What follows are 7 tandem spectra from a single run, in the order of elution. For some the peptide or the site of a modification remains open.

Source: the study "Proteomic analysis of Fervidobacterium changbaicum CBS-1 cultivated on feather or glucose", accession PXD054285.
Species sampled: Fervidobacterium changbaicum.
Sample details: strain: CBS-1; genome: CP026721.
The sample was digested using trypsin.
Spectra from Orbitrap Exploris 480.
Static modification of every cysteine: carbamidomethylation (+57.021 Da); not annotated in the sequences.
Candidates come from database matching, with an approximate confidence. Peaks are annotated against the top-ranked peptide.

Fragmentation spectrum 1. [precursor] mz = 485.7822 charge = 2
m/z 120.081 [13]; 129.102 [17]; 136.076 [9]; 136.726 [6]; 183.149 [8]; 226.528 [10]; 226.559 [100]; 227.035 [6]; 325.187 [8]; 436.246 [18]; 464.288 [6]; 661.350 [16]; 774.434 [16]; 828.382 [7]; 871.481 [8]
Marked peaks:
y6: 661.350
y7 +L: 774.434
y8 +P: 871.481
y8²⁺: 436.246
y1-H2O: 129.102
PLN internal: 325.187
Shortlist: {"VPLNELSAK": "90%"}
Theoretical neutral mass: 969.5495 Da
Bond coverage: 3 of 8

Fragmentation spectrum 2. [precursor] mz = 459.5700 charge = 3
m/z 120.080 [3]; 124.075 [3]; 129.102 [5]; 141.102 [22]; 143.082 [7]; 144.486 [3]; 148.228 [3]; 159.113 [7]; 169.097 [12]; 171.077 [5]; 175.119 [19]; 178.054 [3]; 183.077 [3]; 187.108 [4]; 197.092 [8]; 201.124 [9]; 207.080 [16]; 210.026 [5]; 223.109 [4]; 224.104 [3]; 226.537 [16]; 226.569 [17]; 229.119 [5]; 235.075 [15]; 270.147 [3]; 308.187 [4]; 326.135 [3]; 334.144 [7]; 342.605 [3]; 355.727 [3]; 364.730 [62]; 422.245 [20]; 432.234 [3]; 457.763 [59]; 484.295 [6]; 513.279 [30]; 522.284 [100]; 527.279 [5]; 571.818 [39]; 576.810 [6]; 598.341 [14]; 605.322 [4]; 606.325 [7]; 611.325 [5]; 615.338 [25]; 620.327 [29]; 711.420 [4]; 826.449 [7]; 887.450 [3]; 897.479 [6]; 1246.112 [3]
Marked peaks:
y1 +R: 175.119
y5²⁺: 308.187
y6²⁺ +I: 364.730
y7²⁺ +D: 422.245
y8²⁺ +A: 457.763
y9²⁺ +E: 522.284
y10²⁺ +V: 571.818
y11²⁺ +S: 615.338
b2 +M[Oxidation]S: 235.075
b3 +V: 334.144
y4-NH3: 484.295
y5-NH3: 598.341
y7-NH3: 826.449
y9-H2O²⁺: 513.279
y11-H2O²⁺: 606.325
b2-CH4SO: 171.077
b3-CH4SO: 270.147
a2: 207.080
SV-CO internal: 159.113
SV-H2O internal: 169.097
SV internal: 187.108
VE-CO internal: 201.124
VE internal: 229.119
Shortlist: {"M[Oxidation]SVEADINGLRR": "99%"}
Theoretical neutral mass: 1375.6878 Da
Bond coverage: 8 of 11

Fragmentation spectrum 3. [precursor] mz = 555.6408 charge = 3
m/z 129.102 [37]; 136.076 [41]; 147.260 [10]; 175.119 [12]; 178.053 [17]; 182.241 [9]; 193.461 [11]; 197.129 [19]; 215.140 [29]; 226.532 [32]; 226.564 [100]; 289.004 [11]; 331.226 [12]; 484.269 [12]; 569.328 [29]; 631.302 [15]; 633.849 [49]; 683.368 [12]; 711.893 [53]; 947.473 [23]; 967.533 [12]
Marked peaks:
y1 +R: 175.119
y8: 967.533
y10²⁺ +AV: 569.328
y11²⁺ +E: 633.849
y13²⁺ +GV: 711.893
a2: 215.140
Shortlist: {"ELGVEAVIIGHSERR": "90%"}
Theoretical neutral mass: 1663.9006 Da
Bond coverage: 5 of 14

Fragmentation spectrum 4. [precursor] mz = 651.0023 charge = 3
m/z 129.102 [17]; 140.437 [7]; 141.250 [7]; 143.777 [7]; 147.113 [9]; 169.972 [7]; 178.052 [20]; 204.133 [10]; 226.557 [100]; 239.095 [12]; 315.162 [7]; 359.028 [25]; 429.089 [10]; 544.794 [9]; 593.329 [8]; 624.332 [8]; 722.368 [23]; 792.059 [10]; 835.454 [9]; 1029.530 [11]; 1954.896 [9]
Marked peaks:
y1 +K: 147.113
y2 +G: 204.133
y5 +FLE: 593.329
y6 +E: 722.368
y7 +L: 835.454
y1-H2O: 129.102
y3-H2O: 315.162
Shortlist: {"KFSHVSTGGGASLEFLEGK": "90%"}
Theoretical neutral mass: 1949.9847 Da
Bond coverage: 5 of 18

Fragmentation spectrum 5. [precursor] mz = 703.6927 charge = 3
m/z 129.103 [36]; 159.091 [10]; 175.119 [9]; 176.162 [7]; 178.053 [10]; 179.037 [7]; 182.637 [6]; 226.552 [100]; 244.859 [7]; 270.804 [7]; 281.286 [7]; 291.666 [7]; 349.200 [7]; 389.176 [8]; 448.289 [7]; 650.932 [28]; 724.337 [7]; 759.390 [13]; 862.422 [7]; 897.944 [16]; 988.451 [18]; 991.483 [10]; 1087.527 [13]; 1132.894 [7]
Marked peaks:
y1 +R: 175.119
y7: 759.390
y9 +ND: 988.451
y10 +V: 1087.527
y16²⁺: 862.422
y17²⁺ +A: 897.944
immonium W: 159.091
Shortlist: {"KWASLADIHVNDAFGTAHR": "45%", "KWASLADLHVNDAFGTAHR": "45%"}
The I/L forms fit the peaks equally well.

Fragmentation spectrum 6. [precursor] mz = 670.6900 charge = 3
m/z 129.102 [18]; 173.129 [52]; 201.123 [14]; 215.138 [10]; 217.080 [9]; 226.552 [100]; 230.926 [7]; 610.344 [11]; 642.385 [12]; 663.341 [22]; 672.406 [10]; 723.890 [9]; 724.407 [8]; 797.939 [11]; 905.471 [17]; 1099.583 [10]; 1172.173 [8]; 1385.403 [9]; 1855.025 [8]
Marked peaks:
y5: 663.341
y12²⁺: 723.890
y15²⁺ +SEF: 905.471
b2 +SL: 201.123
a2: 173.129
Shortlist: {"SLSEFIDGLEKKPEYVR": "60%"}

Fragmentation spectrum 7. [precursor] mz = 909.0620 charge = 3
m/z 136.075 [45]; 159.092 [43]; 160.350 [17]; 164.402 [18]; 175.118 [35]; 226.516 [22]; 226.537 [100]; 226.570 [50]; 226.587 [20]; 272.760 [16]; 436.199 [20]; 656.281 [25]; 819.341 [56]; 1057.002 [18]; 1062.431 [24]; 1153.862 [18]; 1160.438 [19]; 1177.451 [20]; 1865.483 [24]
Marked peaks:
y1 +R: 175.118
y3 +TC: 436.199
y5 +GY: 656.281
y6 +Y: 819.341
y8 +NE: 1062.431
y9 +D: 1177.451
y9-NH3: 1160.438
immonium Y: 136.075
immonium W: 159.092
Shortlist: {"VMNGTFVTVYSWYDNEYGYTCR": "90%"}
Theoretical neutral mass: 2724.1625 Da
Bond coverage: 6 of 21